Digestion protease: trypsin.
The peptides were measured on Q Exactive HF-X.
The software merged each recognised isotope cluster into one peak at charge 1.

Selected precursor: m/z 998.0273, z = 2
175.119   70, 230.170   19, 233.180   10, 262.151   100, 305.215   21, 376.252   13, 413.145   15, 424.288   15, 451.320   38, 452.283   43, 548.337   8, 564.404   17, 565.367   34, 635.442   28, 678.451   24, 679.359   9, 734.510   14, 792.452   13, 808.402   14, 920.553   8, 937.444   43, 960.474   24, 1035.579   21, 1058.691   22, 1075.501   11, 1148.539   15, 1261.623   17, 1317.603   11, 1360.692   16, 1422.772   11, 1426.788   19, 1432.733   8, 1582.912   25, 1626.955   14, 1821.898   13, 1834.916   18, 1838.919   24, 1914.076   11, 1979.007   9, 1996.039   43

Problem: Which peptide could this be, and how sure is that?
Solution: [TMTpro]-FLLNQDK[TMTpro]DC[Trioxidation]SR, 90%

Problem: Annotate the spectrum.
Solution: 175.119 is y1, 262.151 is y2, 305.215 is tag ion, 413.145 is y3, 424.288 is a1, 452.283 is b1, 548.337 is internal DK[TMTpro], 565.367 is b2, 678.451 is b3, 920.553 is b5, 960.474 is y5, 1035.579 is b6, 1075.501 is y6, 1317.603 is y8, 1582.912 is b8

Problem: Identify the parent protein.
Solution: Protein-glutamine gamma-glutamyltransferase 2 (TGM2, A0A9F3QUC0), residues 144 to 154.

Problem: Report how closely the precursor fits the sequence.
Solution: Expected m/z 998.0267; deviation +0.6 ppm.

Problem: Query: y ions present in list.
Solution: y1, y2, y3, y5, y6 and y8.

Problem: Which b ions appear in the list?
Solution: b1, b2, b3, b5, b6 and b8.